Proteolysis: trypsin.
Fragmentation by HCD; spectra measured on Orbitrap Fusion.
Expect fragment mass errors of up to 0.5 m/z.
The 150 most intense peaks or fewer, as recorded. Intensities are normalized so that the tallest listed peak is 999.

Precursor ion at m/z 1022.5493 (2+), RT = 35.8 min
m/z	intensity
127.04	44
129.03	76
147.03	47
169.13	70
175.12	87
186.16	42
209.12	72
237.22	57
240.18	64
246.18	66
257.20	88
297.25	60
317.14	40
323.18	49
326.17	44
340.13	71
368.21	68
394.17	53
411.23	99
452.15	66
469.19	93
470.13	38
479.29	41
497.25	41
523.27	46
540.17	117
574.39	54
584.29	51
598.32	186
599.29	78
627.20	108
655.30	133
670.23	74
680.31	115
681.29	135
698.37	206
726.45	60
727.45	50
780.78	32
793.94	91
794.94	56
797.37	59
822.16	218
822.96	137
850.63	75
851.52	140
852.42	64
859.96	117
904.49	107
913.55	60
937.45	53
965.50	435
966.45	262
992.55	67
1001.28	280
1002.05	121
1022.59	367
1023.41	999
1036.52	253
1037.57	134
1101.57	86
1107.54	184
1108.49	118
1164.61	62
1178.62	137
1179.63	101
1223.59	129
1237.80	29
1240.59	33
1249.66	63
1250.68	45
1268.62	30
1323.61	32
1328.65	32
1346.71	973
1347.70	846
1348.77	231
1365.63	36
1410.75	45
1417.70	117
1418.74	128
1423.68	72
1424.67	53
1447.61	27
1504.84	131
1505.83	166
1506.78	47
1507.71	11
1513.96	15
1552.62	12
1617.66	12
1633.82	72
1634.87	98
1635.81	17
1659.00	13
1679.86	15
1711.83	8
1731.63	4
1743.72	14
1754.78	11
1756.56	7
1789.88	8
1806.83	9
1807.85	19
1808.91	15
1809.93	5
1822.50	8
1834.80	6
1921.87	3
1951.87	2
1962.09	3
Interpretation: APAK(carb)ESAPAAAAPAAQPALAAR
Posterior probability: 0.90
Chemical formula: C88H146N28O28
Error: -1.0 ppm
Bonds covered: 17 of 21
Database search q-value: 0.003
Measured neutral mass: 2043.084 Da
Fragment ions: b2 = 169.13, y1 = 175.12, b3 = 240.18, y2 = 246.18, y3 = 317.14, b4-NH3 = 394.17, b4 = 411.23, b5-NH3 = 523.27, b5 = 540.17, y6 = 598.32, b6 = 627.20, a7 = 670.23, b7-H2O = 680.31, b7-NH3 = 681.29, b7 = 698.37, y7 = 726.45, y8 = 797.37, y9-NH3 = 851.52, y9-NH3 isotope = 852.42, b10 = 937.45, y10 = 965.50, y10 isotope = 966.45, y11 = 1036.52, y11 isotope = 1037.57, y12 = 1107.54, y12 isotope = 1108.49, y13 = 1178.62, y13 isotope = 1179.63, y14 = 1249.66, y14 isotope = 1250.68, y15-H2O = 1328.65, y15 = 1346.71, y15 isotope = 1347.70, y16 = 1417.70, a16 = 1418.74, y17 = 1504.84, y18 = 1633.82